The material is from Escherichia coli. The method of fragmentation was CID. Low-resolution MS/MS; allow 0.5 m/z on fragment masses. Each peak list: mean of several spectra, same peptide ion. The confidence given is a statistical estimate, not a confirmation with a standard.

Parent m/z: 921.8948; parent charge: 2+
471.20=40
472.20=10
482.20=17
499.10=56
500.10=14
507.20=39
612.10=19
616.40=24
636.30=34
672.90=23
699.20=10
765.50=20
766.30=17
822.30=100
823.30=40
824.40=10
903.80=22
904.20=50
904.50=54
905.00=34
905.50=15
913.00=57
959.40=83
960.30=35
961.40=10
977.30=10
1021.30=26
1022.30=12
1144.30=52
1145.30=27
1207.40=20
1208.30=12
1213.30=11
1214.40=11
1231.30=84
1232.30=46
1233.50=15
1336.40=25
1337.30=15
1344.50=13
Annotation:
507.20  y5
636.30  y6
822.30  y8
959.40  y9
1144.30  y11
1231.30  y12
616.40  y12 2+
1344.50  y13
672.90  y13 2+
499.10  b4
612.10  b5
699.20  b6
1021.30  b9
1207.40  b11
1336.40  b12
482.20  b4-NH3
471.20  a4 or y9-H2O 2+
913.00  parent-H2O 2+
500.10  b4 13C
823.30  y8 13C
960.30  y9 13C
1022.30  b9 13C
1145.30  y11 13C
1208.30  b11 13C
1232.30  y12 13C
1337.30  b12 13C
Peptide: Q[Gln->pyro-Glu]SNWLSGQHGEEGGSMR, probability 99%
Calculated monoisotopic mass: 1841.7751 Da
Intensity explained: 76%
Protein match: Uncharacterized protein YjeI (yjeI, P0AF70)
Position in protein: 53-69
Species: Escherichia coli
Order not fixed by the main ion series: Q1-W4, G7-Q8, G10-E11, G13-R17